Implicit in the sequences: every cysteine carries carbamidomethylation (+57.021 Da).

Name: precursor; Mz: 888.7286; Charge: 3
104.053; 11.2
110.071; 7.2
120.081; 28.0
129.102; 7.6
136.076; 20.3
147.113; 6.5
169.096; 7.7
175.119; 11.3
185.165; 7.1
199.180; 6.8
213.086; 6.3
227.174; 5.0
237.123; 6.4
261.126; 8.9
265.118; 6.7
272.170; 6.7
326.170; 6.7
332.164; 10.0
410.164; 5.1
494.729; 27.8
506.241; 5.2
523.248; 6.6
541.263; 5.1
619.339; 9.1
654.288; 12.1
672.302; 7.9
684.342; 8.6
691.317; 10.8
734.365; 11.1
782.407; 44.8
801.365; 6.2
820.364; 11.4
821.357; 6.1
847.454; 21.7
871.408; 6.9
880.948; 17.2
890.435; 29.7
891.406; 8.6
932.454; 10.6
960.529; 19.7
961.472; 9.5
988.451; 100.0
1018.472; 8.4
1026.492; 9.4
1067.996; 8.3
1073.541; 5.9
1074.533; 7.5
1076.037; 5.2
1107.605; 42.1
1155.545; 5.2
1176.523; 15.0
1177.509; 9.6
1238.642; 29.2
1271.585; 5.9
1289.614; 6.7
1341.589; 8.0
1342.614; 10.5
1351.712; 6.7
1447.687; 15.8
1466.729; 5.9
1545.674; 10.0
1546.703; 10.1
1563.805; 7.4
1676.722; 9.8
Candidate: GYNVLHPMGWDAFGMPAENAAMER (90%)
Molecular formula: C117H170N32O34S3 | Calculated mass: 2663.1719 Da | Precursor mass error: -3.0 ppm | Bond coverage: 11 of 23 | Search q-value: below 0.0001 | Measured neutral mass: 2663.164 Da
Peak identities: {"imm M": 104.053, "imm H": 110.071, "imm F": 120.081, "imm Y": 136.076, "y1": 175.119, "y9^2": 494.729, "y4": 506.241, "b6": 684.342, "y6": 691.317, "y7": 820.364, "y8": 891.406, "y9": 988.451, "b10": 1155.545, "y11": 1176.523, "b12": 1341.589, "b14": 1545.674, "b15": 1676.722}

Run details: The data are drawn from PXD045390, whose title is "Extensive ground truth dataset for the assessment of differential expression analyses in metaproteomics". The protease here was trypsin. Fragmentation: HCD; instrument: Orbitrap Exploris 480.